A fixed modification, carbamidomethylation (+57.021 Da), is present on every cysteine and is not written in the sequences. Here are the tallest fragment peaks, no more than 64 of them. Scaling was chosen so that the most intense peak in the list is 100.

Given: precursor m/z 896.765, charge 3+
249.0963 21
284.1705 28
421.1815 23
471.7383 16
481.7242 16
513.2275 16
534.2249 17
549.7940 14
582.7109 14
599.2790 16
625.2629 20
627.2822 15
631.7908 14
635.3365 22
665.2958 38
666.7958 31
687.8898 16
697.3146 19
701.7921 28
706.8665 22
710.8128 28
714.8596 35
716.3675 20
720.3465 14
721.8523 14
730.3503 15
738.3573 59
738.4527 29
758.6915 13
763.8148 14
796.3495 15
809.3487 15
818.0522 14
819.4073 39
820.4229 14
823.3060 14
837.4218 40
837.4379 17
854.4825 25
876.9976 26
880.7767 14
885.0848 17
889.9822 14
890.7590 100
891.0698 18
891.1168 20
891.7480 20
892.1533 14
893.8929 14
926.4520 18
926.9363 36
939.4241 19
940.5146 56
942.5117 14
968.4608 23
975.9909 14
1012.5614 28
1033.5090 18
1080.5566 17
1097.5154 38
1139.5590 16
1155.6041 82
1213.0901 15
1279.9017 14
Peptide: EHTAWLVMEYCLGSASDLLEVHK (firm)
Modified residues: only the fixed ones
Intensity explained: 47%
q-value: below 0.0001
Precursor neutral mass: 2687.273 Da
Stretches of unproven order: E1-W5, S14-A15, S16-D17, L18-V21, H22-K23
Ion assignments:
249.0963 21 b2-18
284.1705 28 y2
421.1815 23 b4-18
471.7383 16 ?
481.7242 16 ?
513.2275 16 ?
534.2249 17 ?
549.7940 14 y10^2
582.7109 14 ?
599.2790 16 ?
625.2629 20 b5
627.2822 15 ?
631.7908 14 ?
635.3365 22 ?
665.2958 38 ?
666.7958 31 ?
687.8898 16 ?
697.3146 19 ?
701.7921 28 b11-18^2
706.8665 22 ?
710.8128 28 b11^2
714.8596 35 y13^2
716.3675 20 ?
720.3465 14 b6-18
721.8523 14 ?
730.3503 15 ?
738.3573 59 b6
738.4527 29 y6
758.6915 13 ?
763.8148 14 ?
796.3495 15 ?
809.3487 15 ?
818.0522 14 ?
819.4073 39 b7-18
820.4229 14 ?
823.3060 14 ?
837.4218 40 b7
837.4379 17 ?
854.4825 25 ?
876.9976 26 ?
880.7767 14 ?
885.0848 17 ?
889.9822 14 ?
890.7590 100 parent-18^3
891.0698 18 ?
891.1168 20 ?
891.7480 20 ?
892.1533 14 ?
893.8929 14 ?
926.4520 18 y16^2
926.9363 36 ?
939.4241 19 ?
940.5146 56 y8
942.5117 14 ?
968.4608 23 b8
975.9909 14 ?
1012.5614 28 ?
1033.5090 18 ?
1080.5566 17 y10-18
1097.5154 38 b9
1139.5590 16 ?
1155.6041 82 y11
1213.0901 15 ?
1279.9017 14 ?

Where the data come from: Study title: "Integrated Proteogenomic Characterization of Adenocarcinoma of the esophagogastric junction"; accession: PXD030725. Sample organism: Homo sapiens. Experimental condition: material: esophagogastric junction tissue. The digestion used trypsin. For these measurements the instrument was autoflex.